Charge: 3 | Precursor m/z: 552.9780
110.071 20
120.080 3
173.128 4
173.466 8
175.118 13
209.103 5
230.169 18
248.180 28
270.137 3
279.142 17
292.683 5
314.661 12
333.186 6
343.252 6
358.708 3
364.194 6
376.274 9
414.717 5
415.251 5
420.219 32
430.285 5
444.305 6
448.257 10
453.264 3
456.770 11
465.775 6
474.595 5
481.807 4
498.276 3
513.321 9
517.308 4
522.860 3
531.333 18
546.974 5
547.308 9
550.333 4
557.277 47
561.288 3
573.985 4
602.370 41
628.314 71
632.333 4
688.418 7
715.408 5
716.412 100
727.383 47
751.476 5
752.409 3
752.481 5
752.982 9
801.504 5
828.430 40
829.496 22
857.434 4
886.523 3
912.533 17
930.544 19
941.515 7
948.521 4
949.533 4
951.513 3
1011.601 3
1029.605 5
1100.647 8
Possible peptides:
  [+229.1629]-ISTANLTVAHSASR | confident, 99%
Matched intensity: 77%
Bond coverage: 12 of 13
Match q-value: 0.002
Source protein: Inorganic pyrophosphatase (CTHT_0054290, G0SBP3)
Cleavage: one end was not made by the enzyme
Order taken from the database: A12-S13
Labelled peaks:
175.118: y1
333.186: y3
420.219: y4
557.277: y5
279.142: y5²⁺
628.314: y6
314.661: y6²⁺
727.383: y7
364.194: y7²⁺
828.430: y8
414.717: y8²⁺
941.515: y9
343.252: b1
430.285: b2
531.333: b3
602.370: b4
716.412: b5
829.496: b6
930.544: b7
1029.605: b8
1100.647: b9
270.137: y5-H2O²⁺
513.321: b3-H2O
912.533: b7-H2O
1011.601: b8-H2O
688.418: a5
801.504: a6
546.974: p-H2O³⁺
547.308: p-NH3³⁺
209.103: internal AH
110.071: immonium H
230.169: tag ion

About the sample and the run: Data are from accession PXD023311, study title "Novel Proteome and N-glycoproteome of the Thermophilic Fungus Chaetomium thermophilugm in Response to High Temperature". Sampled organism(s): Thermochaetoides thermophila. Conditions of this sample: strain: CGMCC 3.17990; material: mycelium; medium: CCM medium; time: 3 days growth; temperature: 30, 50 and 55 °C mixed in one TMT set; fraction: 8. The peptides come from proteins digested with trypsin. Instrument: Q Exactive Plus; fragmentation: HCD.